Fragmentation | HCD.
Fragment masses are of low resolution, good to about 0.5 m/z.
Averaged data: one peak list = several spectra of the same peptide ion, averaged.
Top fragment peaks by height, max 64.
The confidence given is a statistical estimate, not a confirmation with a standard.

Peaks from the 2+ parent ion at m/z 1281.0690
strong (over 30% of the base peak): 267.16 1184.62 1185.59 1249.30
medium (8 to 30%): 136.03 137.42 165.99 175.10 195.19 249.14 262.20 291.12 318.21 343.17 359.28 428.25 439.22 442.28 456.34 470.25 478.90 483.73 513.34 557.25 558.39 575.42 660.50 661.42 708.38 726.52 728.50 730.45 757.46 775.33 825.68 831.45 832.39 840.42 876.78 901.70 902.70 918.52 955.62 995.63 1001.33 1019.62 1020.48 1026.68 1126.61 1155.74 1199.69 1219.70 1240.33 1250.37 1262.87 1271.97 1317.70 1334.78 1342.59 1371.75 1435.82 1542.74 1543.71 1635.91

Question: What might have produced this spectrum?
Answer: HEGDASEEASLTDEAPTSEVM(+15.99)LAR (prob. 0.99)

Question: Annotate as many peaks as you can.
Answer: 175.10 = y1, 249.14 = b2-H2O, 267.16 = b2, 359.28 = y3, 439.22 = b4, 708.38 = b7-H2O, 918.52 = y17(2+), 1019.62 = y9, 1020.48 = y9 isotope, 1026.68 = y19(2+), 1126.61 = b11, 1219.70 = y11, 1317.70 = y12-NH3, 1334.78 = y12, 1342.59 = b13, 1435.82 = y13, 1542.74 = b15, 1543.71 = b15 isotope, 1635.91 = y15

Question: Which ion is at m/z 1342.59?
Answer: Assignment for m/z 1342.59: b13, i.e. the first 13 residues (HEGDASEEASLTD), charge 1+.